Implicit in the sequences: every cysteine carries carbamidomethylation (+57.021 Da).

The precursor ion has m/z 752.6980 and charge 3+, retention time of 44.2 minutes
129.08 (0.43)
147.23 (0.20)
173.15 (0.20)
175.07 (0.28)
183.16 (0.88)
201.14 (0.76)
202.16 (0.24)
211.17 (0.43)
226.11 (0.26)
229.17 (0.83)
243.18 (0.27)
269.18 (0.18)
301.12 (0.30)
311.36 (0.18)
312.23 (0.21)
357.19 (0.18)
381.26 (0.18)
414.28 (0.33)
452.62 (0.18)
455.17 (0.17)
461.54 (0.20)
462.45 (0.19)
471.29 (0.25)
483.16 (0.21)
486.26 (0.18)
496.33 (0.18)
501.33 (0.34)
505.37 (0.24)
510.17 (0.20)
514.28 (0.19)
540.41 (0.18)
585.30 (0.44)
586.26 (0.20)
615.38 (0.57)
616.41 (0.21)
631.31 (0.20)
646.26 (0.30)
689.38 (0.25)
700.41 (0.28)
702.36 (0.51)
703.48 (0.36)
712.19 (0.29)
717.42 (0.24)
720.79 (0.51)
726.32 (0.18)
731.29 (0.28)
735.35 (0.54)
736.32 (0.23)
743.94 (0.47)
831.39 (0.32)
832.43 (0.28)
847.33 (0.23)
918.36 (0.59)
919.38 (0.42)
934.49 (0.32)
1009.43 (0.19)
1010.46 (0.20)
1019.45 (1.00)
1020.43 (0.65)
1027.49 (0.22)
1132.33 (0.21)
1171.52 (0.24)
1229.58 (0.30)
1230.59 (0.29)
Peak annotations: 1019.45 -> y10; 229.17 -> b2; 201.14 -> a2; 1020.43 -> y10 isotope; 918.36 -> y9; 615.38 -> y6 or y12++; 702.36 -> y7; 585.30 -> b5; 129.08 -> y1-H2O; 919.38 -> y9 isotope; 501.33 -> y5; 414.28 -> y4; 831.39 -> y8; 1229.58 -> y12; 301.12 -> y3; 1230.59 -> y12 isotope; 471.29 -> b4; 1027.49 -> b10; 586.26 -> b5 isotope; 147.23 -> y1; 1010.46 -> b10-NH3; 1009.43 -> b10-H2O; 514.28 -> b10++
Plausible peptides:
#1 VENKNPGNSSPITSESNSID[-18.0106]GK (confidence 80%)

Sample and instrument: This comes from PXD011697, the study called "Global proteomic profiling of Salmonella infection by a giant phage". The sample material stems from Salmonella phage SPN3US. Digested with trypsin. Spectra from Orbitrap Fusion Lumos. Expect fragment mass errors of up to 0.5 m/z.